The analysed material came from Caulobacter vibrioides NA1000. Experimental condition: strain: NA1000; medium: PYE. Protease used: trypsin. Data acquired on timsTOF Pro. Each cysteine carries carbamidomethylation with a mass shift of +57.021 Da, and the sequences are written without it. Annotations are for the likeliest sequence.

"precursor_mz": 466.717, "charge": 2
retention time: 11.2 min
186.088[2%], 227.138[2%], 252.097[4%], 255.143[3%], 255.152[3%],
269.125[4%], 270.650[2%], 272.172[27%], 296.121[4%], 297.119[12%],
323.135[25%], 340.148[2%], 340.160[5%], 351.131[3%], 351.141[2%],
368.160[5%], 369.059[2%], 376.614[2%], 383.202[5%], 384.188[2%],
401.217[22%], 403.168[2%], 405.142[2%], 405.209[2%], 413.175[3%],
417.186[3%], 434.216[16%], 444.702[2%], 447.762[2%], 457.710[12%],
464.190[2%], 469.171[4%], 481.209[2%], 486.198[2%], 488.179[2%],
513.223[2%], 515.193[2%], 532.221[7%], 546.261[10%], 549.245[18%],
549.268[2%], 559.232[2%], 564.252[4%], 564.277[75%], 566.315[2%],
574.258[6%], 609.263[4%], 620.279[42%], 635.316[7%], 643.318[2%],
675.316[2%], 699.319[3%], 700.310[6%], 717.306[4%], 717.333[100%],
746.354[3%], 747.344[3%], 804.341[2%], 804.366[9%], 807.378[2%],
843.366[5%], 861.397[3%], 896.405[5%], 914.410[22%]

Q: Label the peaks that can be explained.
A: 434.216 = y3 +QMR, 549.245 = y4 +D, 620.279 = y5 +A, 717.333 = y6 +P, 804.366 = y7 +S, 384.188 = b4, 417.186 = y3-NH3, 532.221 = y4-NH3, 699.319 = y6-H2O, 700.310 = y6-NH3, 296.121 = b3-NH3, 481.209 = b5-H2O, 609.263 = b6-H2O, 457.710 = precursor-H2O^2+

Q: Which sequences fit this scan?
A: QSPADQMR (99%)

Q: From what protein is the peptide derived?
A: GntR family transcriptional regulator (CCNA_00928, A0A0H3C4Y8), residues 180 to 187.

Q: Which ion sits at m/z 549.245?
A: Identity of m/z 549.245: y4 - the last 4 residues (DQMR), charge 1+.